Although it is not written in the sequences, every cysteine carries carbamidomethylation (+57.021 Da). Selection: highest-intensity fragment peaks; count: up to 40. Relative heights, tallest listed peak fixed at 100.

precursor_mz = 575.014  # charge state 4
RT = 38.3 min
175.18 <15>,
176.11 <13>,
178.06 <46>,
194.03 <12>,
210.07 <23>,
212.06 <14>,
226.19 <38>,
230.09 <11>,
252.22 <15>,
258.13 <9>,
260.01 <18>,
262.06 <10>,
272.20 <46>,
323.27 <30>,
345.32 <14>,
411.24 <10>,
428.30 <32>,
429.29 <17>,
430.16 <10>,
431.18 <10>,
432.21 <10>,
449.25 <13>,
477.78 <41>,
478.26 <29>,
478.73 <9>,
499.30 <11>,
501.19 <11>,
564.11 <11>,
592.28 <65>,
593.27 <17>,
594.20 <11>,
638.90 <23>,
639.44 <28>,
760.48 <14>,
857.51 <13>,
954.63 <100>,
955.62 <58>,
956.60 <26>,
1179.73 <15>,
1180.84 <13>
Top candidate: CPSSCPATCPPKPPTCAPGVR [0.99]
Modifications: only the fixed ones; Intensity explained: 52%; Bond coverage: 11 of 20; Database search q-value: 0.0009; Measured neutral mass: 2296.027 Da
Annotation: 175.18 -> y1, 230.09 -> a2, 258.13 -> b2, 345.32 -> b3 or b6(2+), 411.24 -> y4-NH3, 428.30 -> y4, 432.21 -> b4, 477.78 -> y9(2+), 499.30 -> y5, 592.28 -> b5, 593.27 -> b5 13C, 638.90 -> y12(2+), 760.48 -> y7, 857.51 -> y8, 954.63 -> y9, 955.62 -> y9 13C, 1179.73 -> y11, 1180.84 -> y11 13C

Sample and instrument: The enzyme used for digestion was trypsin. Fragmentation | HCD. Expect fragment mass errors of up to 0.5 m/z.